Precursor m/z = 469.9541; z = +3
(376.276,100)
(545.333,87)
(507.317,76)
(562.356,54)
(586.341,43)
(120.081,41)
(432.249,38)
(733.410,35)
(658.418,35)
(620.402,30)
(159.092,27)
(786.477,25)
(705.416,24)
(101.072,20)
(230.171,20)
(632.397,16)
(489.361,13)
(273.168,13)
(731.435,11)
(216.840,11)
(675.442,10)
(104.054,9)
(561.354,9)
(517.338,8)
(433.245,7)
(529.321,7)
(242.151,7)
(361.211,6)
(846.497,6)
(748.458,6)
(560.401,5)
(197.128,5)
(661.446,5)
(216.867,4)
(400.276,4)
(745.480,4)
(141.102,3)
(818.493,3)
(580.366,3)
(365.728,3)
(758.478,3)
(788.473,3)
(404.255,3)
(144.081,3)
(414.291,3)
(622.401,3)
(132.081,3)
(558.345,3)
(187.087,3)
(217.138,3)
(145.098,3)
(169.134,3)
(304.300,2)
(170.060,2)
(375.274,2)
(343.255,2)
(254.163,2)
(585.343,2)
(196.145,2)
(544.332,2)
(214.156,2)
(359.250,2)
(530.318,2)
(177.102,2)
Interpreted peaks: 120.081 Imm-F; 159.092 Imm-W; 230.171 whole tag; 273.168 y(2)-17^2+; 359.250 y(1)-17; 376.276 y(1); 400.276 b(2); 529.321 b(3); 545.333 y(2)-17; 558.345 a(4); 562.356 y(2); 586.341 b(4); 658.418 y(3)-17; 675.442 y(3); 705.416 a(5); 733.410 b(5); 846.497 b(6)
Likeliest peptide: (+229.16)-GLEGFLWK(+229.16) (prob. 99%)
Monoisotopic mass: 1406.8328 Da; Precursor error: +5.5 ppm; Bond coverage: 6 of 7; Neutral mass: 1406.840 Da
Apparently also in the isolation window: (+229.16)-IAFAITAIK(+229.16)/3 at m/z 469.31, with 414.291 b(2); 489.361 y(2); 560.401 y(3); 632.397 b(4); 661.446 y(4); 745.480 b(5)

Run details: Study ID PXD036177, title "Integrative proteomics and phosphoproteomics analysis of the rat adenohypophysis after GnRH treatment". Source organism: Rattus norvegicus. Experimental condition: material: adenohypophysis; multiplexed conditions: negative control and GnRH (gonadorelin) treated. Digested with trypsin. Spectra were recorded on Q Exactive HF using HCD fragmentation.